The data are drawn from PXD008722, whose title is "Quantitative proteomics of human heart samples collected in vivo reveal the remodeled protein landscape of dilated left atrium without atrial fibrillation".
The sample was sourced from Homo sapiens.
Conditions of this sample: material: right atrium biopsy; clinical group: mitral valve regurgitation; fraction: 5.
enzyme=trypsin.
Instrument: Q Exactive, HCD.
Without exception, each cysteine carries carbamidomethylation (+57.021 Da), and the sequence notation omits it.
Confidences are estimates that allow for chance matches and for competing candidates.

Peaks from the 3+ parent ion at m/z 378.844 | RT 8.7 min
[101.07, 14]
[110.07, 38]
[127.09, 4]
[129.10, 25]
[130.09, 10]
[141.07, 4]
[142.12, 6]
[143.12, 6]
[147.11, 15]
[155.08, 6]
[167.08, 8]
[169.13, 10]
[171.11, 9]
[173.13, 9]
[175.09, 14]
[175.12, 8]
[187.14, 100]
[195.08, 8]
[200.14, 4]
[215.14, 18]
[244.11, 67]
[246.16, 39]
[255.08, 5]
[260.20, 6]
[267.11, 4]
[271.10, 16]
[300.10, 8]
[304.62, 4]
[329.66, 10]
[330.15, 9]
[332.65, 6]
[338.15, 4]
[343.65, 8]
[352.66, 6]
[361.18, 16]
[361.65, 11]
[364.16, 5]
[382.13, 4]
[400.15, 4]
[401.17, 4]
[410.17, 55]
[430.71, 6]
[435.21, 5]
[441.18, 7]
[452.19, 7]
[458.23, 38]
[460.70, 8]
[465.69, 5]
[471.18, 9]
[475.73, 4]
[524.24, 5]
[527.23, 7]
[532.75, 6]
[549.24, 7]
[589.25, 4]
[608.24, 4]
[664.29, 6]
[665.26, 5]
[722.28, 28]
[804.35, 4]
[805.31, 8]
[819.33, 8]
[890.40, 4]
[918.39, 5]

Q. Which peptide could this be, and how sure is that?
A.
- TLTPGGHAEHD	high

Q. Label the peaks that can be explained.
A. 271.10 y2, 400.15 y3, 471.18 y4, 608.24 y5, 304.62 y5 2+, 665.26 y6, 722.28 y7, 361.65 y7 2+, 819.33 y8, 410.17 y8 2+, 460.70 y9 2+, 215.14 b2, 382.13 y3-H2O, 401.17 y8-H2O 2+, 187.14 a2, 338.15 int(HAE), 549.24 int(PGGHAE), 110.07 Imm-H

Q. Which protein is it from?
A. Cysteine-rich protein 2 (CRIP2, P52943), residues 38 to 48.

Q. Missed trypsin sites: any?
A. Missed cleavages: none.

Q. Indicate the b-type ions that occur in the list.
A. b2.